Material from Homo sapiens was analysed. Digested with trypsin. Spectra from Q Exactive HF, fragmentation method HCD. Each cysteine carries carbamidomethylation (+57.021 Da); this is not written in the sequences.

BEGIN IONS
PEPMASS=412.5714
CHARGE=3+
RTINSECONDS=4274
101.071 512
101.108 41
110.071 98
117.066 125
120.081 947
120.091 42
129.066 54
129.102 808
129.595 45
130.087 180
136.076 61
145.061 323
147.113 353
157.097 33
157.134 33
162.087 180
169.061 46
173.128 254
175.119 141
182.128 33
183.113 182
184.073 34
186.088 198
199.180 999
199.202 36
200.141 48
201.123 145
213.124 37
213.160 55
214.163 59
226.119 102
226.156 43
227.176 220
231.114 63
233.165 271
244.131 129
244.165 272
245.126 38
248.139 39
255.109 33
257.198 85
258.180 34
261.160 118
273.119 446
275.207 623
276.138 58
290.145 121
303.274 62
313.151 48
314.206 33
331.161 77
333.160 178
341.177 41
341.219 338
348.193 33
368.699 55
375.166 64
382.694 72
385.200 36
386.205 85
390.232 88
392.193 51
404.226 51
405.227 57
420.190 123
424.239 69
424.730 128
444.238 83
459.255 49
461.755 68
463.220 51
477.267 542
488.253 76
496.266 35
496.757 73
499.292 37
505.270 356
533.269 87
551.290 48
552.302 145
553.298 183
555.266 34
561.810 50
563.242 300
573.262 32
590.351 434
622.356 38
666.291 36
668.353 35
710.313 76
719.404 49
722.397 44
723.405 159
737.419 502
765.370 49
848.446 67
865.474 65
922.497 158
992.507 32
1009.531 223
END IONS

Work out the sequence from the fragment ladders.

A neutral mass of 1234.692 Da follows from the precursor at m/z 412.5714 with charge 3+.

With water plus a proton (19.018) as the starting point, the y ladder from the C-terminus reads:
y1 147.113: +128.095 = K
y2 275.207: +128.094 = K
y3 390.232: +115.025 = D
y4 477.267: +87.035 = S
y5 590.351: +113.084 = L/I
y6 737.419: +147.068 = F
y7 865.474: +128.055 = Q
y8 922.497: +57.023 = G
y9 1009.531: +87.034 = S
From the last y ion to the whole peptide (MH+): 226.17 = perhaps L/I + L/I

b fragments, read from the N-terminus, starting with one proton (1.007):
b2 227.176: +226.169 = perhaps L/I + L/I
b3 314.206: +87.030 = S
b5 499.292: +185.086 = possibly A + N, or G + Q

So far the sequence reads [gap 226.169]SGQFLSDKK, with masses in place of the unread parts. I and L are not distinguished.

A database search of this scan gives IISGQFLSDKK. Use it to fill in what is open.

226.169: II, 226.168 by calculation
The whole peptide comes to 1234.692 Da, against 1234.692 measured.

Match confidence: 0.99
Peak labels: imm Q = 101.071 | imm K = 101.108 | int. SG-CO = 117.066 | imm F = 120.081 | y1-H2O = 129.102 | y2-NH3(2+) = 129.595 | y1-NH3 = 130.087 | int. SG = 145.061 | y1 = 147.113 | int. IS-CO = 173.128 | int. IS-H2O = 183.113 | int. GQ = 186.088 | a2 = 199.180 | int. IS = 201.123 | b2 = 227.176 | int. FL-CO = 233.165 | int. DK = 244.131 | int. SGQ-H2O = 255.109 | y2-H2O = 257.198 | y2-NH3 = 258.180 | int. FL = 261.160 | int. SGQ = 273.119 | y2 = 275.207 | int. SDK-H2O = 313.151 | b3 = 314.206 | int. SDK = 331.161 | int. FLS = 348.193 | int. ISGQ = 386.205 | y3 = 390.232 | int. SGQF = 420.190 | y7-H2O(2+) = 424.239 | y7-NH3(2+) = 424.730 | y4-H2O = 459.255 | y8(2+) = 461.755 | int. FLSD = 463.220 | y4 = 477.267 | y9-H2O(2+) = 496.266 | y9-NH3(2+) = 496.757 | b5 = 499.292 | y9(2+) = 505.270 | y10-NH3(2+) = 553.298 | y10(2+) = 561.810 | y5 = 590.351 | y6-H2O = 719.404 | y6 = 737.419 | y7-NH3 = 848.446 | y7 = 865.474 | y8 = 922.497 | y9-NH3 = 992.507 | y9 = 1009.531